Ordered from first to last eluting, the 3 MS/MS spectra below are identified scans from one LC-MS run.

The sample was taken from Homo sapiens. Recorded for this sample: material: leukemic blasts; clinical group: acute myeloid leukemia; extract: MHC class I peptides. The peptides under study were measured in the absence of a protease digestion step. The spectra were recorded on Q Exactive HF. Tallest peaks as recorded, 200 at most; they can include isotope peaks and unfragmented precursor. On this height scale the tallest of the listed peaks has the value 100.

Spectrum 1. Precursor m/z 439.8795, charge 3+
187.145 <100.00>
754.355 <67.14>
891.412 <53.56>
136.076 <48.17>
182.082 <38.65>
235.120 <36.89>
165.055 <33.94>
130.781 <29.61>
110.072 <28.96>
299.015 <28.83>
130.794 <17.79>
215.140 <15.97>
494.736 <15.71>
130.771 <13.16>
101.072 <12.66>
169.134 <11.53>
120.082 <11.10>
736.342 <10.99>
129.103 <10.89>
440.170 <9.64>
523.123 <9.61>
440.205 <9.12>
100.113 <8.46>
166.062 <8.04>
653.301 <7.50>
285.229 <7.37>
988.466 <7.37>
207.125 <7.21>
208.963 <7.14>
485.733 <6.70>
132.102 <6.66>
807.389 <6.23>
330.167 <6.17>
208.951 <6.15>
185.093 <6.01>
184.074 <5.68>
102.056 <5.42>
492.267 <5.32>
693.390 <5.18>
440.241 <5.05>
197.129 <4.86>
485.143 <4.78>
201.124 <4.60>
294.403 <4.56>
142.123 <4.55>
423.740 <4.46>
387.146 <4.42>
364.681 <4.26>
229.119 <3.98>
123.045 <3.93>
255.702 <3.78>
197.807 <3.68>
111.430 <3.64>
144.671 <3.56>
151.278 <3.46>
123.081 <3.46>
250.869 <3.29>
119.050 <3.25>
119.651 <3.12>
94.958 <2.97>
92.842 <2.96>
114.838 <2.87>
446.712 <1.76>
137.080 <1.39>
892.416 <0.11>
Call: TLDPHTRWEY
Reliability: near certain, 99%
PTMs: none | Chemical formula: C60H84N16O18 | Calculated mass: 1316.6149 Da | Bond coverage: 6 of 9
Interpreted peaks:
m/z 182.082: y1
m/z 653.301: y4
m/z 754.355: y5
m/z 891.412: y6
m/z 988.466: y7
m/z 494.736: y7^2+
m/z 215.140: b2
m/z 330.167: b3
m/z 736.342: y5-H2O
m/z 485.733: y7-H2O^2+
m/z 197.129: b2-H2O
m/z 187.145: a2
m/z 201.124: LD-CO internal
m/z 207.125: PH-CO internal
m/z 229.119: LD internal
m/z 235.120: PH internal
m/z 492.267: PHTR internal
m/z 807.389: PHTRWE internal
m/z 102.056: imm E
m/z 110.072: imm H
m/z 136.076: imm Y
m/z 137.080: imm Y isotope
m/z 892.416: y6 isotope

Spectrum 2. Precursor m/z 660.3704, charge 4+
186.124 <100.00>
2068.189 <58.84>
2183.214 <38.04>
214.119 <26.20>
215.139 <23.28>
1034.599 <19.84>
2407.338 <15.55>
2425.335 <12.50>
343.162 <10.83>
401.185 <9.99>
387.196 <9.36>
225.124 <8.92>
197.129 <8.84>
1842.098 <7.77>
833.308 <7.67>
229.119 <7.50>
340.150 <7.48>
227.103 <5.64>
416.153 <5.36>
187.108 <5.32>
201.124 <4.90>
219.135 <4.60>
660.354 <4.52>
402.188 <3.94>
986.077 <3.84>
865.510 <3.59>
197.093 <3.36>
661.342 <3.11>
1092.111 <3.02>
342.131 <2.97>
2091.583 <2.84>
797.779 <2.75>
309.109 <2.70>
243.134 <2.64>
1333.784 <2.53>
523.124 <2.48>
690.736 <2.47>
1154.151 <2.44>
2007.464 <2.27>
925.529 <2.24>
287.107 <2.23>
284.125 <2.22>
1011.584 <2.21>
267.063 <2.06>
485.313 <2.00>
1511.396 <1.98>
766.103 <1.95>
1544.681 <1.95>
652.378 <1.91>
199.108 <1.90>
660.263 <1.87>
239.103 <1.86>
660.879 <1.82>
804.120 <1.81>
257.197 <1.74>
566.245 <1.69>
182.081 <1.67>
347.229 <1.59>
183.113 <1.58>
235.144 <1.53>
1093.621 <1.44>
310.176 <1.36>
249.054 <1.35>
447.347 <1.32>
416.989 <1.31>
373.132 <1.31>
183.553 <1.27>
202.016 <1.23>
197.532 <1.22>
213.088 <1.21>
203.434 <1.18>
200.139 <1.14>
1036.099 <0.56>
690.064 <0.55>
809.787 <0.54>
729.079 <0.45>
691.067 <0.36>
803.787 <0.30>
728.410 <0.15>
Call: NVEIDPEIQKVKSREREQIKSL
Reliability: very likely, 90%
PTMs: none | Chemical formula: C113H196N34O38 | Calculated mass: 2637.4450 Da | Bond coverage: 8 of 21
Interpreted peaks:
m/z 219.135: y2
m/z 347.229: y3
m/z 1842.098: y15
m/z 986.077: y16^2+
m/z 2068.189: y17
m/z 1034.599: y17^2+
m/z 690.064: y17^3+
m/z 2183.214: y18
m/z 1092.111: y18^2+
m/z 728.410: y18^3+
m/z 766.103: y19^3+
m/z 2425.335: y20
m/z 214.119: b2
m/z 343.162: b3
m/z 201.124: y2-H2O
m/z 2407.338: y20-H2O
m/z 197.093: b2-NH3
m/z 186.124: a2
m/z 199.108: PE-CO internal
m/z 213.088: DP internal
m/z 215.139: EI-CO internal
m/z 225.124: EI-H2O internal
m/z 227.103: PE internal
m/z 229.119: VE internal
m/z 243.134: EI internal
m/z 342.131: DPE internal

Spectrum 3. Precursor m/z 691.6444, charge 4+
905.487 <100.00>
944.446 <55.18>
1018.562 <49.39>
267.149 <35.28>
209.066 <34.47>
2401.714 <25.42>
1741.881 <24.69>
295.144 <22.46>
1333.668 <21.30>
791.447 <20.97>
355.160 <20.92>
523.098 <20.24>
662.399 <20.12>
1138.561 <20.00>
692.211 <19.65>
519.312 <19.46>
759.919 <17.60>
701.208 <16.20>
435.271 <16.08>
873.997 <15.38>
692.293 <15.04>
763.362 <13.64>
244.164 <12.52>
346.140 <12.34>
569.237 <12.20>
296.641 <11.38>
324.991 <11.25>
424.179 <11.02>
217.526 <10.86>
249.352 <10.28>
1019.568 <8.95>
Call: RPKHPIKHQGLPQEVLNENLLRF
Reliability: very likely, 90%
PTMs: none | Chemical formula: C125H203N39O32 | Calculated mass: 2762.5456 Da | Bond coverage: 6 of 22
Interpreted peaks:
m/z 435.271: y3
m/z 662.399: y5
m/z 791.447: y6
m/z 905.487: y7
m/z 1018.562: y8
m/z 519.312: b4
m/z 355.160: PQE internal
m/z 1019.568: y8 isotope